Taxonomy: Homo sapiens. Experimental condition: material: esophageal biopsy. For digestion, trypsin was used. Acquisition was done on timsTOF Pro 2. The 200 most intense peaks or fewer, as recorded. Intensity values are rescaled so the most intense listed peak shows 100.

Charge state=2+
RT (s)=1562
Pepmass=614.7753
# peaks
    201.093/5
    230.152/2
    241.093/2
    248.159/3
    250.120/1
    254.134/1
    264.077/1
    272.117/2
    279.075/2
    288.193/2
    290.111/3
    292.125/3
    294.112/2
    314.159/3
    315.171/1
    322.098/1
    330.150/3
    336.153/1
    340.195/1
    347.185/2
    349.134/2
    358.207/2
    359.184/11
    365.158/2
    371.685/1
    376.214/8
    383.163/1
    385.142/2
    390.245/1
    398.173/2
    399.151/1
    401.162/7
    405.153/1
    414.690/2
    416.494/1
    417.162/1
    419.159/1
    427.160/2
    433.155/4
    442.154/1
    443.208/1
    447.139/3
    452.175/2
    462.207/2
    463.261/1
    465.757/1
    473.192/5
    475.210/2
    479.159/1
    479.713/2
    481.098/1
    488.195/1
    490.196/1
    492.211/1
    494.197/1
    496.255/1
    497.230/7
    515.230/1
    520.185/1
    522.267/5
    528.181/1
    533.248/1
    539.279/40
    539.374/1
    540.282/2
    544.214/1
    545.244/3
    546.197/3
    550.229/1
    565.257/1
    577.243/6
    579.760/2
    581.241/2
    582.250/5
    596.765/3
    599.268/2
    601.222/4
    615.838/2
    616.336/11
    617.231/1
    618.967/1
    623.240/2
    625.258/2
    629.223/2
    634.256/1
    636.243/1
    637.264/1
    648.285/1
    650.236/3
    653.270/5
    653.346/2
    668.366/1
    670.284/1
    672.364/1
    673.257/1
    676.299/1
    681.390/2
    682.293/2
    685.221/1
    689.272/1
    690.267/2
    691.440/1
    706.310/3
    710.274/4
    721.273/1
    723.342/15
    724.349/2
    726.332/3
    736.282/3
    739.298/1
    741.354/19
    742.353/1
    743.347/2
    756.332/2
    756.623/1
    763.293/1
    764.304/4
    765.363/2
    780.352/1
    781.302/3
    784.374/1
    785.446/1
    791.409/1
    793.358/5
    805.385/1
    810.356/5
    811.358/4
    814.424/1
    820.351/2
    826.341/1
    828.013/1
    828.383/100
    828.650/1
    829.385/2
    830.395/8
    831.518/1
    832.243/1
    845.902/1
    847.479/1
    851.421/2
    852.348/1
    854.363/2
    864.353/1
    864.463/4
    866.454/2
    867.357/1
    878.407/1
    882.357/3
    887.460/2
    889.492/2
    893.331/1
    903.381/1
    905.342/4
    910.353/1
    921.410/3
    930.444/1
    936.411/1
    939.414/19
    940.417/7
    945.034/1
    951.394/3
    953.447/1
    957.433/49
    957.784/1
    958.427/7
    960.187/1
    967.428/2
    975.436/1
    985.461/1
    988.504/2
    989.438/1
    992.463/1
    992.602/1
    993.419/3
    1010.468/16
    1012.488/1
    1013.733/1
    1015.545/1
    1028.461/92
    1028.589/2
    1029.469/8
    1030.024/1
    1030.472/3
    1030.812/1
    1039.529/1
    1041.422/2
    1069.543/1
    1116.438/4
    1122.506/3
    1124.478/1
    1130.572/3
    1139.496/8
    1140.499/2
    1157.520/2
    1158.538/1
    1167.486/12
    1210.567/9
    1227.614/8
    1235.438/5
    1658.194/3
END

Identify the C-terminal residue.
The residue is lysine (K).

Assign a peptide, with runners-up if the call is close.
#1 AEAESW[Oxidation]YQTK - 0.90

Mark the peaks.
m/z 230.152: y2-H2O
m/z 248.159: y2
m/z 272.117: b3
m/z 290.111: SW[Oxidation] internal
m/z 292.125: YQ internal
m/z 358.207: y3-H2O
m/z 359.184: y3-NH3
m/z 376.214: y3
m/z 401.162: b4
m/z 414.690: y6^2
m/z 417.162: EAES internal
m/z 488.195: b5
m/z 494.197: W[Oxidation]YQ internal
m/z 539.279: y4
m/z 540.282: y4 M+1
m/z 690.267: b6
m/z 723.342: y5-H2O
m/z 724.349: y5-H2O M+1
m/z 741.354: y5
m/z 742.353: y5 M+1
m/z 828.383: y6
m/z 829.385: y6 M+1
m/z 939.414: y7-H2O
m/z 940.417: y7-H2O M+1
m/z 957.433: y7
m/z 1010.468: y8-H2O
m/z 1028.461: y8
m/z 1029.469: y8 M+1
m/z 1030.472: y8 M+2
m/z 1139.496: y9-H2O
m/z 1140.499: y9-H2O M+1
m/z 1157.520: y9

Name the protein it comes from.
Keratin, type II cytoskeletal 75 (KRT75, O95678), residues 336 to 345 (shared; other genes: 3).

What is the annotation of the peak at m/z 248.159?
At m/z 248.159: y2, corresponding to the last 2 residues (TK), charge 1+.